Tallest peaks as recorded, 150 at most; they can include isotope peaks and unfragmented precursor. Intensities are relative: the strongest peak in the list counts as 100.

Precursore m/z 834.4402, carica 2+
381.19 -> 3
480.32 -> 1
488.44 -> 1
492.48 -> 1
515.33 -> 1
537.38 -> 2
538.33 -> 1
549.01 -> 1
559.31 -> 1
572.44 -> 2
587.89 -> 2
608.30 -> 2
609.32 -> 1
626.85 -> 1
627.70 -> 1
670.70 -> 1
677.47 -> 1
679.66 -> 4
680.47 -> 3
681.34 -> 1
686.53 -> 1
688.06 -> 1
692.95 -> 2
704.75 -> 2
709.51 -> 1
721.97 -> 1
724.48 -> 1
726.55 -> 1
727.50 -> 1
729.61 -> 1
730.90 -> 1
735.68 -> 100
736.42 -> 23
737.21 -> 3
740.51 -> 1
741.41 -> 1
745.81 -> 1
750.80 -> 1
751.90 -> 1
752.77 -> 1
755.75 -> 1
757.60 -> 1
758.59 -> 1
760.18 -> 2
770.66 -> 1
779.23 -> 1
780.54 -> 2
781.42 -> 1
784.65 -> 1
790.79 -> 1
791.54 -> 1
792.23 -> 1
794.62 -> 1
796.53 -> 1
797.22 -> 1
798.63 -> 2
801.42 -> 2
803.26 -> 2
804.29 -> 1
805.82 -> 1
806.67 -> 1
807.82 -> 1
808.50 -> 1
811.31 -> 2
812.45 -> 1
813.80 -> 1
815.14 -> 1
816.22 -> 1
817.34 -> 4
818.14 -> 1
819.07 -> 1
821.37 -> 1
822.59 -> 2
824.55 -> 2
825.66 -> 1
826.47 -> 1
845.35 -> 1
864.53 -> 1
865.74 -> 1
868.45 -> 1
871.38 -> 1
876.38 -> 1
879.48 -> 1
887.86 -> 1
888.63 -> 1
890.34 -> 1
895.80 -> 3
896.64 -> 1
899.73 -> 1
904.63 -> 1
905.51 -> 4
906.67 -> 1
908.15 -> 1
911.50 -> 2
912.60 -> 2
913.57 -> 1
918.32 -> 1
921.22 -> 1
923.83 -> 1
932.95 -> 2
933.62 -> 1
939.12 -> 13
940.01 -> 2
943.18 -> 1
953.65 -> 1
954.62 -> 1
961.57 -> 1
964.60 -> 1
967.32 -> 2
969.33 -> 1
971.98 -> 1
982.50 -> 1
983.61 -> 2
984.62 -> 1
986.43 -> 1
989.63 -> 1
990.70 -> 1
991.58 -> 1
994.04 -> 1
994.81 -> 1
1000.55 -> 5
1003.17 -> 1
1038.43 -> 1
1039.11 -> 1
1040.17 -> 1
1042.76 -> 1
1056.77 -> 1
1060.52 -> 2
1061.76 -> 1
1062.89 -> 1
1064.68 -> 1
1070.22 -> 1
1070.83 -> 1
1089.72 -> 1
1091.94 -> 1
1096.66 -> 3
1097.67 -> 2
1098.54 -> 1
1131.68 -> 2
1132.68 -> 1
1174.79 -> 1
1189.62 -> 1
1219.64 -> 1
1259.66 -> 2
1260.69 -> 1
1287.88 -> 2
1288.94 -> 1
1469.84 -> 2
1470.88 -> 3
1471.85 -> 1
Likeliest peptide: VVPLYNAMTAAGVYAK (confidence 99%)
Molecular formula: C77H122N18O21S
Precursor mass error: -5.6 ppm
Intensity explained: 39%
Cleavages seen: 6 of 15
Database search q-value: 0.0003
Source protein: Dienelactone hydrolase domain-containing protein (CHLRE_06g258600v5, A0A2K3DMK7)
Taxon: Chlamydomonas reinhardtii
Neutral mass: 1666.866 Da
Residues whose order the peaks leave open: P3-Y5, N6-A7, M8-T9, A11-V13, Y14-K16
Peak labels:
735.68  y14 2+
679.66  y7
381.19  y3
1096.66  y11
1470.88  y14 13C
1469.84  y14
1060.52  b10
911.50  y9
1287.88  b13
1097.67  y11 13C
1288.94  b13 13C

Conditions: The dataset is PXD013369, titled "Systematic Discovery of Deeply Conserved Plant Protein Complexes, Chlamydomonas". The analysed material came from Chlamydomonas reinhardtii. Sample details: run type: fraction series; strain: UTEX 2337 (cell wall-less); material: whole cells; extract: nuclear extract (CelLytic PN kit); method: size exclusion fractionation (BioSep-SEC-s4000), Orbitrap Fusion; fraction: 34. The digesting enzyme was trypsin. Fragment m/z values are accurate only to about 0.5.